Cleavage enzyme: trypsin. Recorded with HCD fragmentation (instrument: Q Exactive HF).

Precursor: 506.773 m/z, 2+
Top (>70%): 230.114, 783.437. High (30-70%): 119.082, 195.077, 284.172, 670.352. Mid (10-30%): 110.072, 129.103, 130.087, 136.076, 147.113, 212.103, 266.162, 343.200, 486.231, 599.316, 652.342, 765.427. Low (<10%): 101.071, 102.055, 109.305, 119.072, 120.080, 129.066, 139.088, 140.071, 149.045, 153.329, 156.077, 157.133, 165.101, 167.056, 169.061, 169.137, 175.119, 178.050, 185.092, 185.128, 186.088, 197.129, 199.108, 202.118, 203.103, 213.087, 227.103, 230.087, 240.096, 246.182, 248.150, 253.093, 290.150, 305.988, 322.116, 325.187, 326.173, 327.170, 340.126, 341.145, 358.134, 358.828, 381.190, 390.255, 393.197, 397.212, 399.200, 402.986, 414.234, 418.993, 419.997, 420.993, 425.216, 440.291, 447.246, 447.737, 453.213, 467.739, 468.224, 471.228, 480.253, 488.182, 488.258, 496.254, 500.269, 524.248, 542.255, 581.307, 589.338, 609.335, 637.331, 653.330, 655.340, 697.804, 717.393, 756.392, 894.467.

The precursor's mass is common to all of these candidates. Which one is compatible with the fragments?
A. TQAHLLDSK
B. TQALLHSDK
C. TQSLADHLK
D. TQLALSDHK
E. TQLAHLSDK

Answer: D

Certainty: confident
Matched peaks: immonium Q (101.071), immonium H (110.072), y1-H2O+ (129.103), y1-NH3+ (130.087), y1+ (147.113), LA-CO internal (157.133), LA internal (185.128), a2+ (202.118), b2-H2O+ (212.103), b2-NH3+ (213.087), b2+ (230.114), DH internal (253.093), y2-H2O+ (266.162), y2+ (284.172), SDH-H2O internal (322.116), b3-H2O+ (325.187), b3-NH3+ (326.173), y6-NH3++ (327.170), SDH internal (340.126), b3+ (343.200), y3-H2O+ (381.190), b4-NH3+ (397.212), y3+ (399.200), b4+ (414.234), y8-H2O++ (447.246), y8-NH3++ (447.737), LSDH internal (453.213), y4-H2O+ (468.224), y4+ (486.231), y5-H2O+ (581.307), y5+ (599.316), y6-H2O+ (652.342), y6-NH3+ (653.330), y6+ (670.352), y7-H2O+ (765.427), y7+ (783.437), y8-NH3+ (894.467)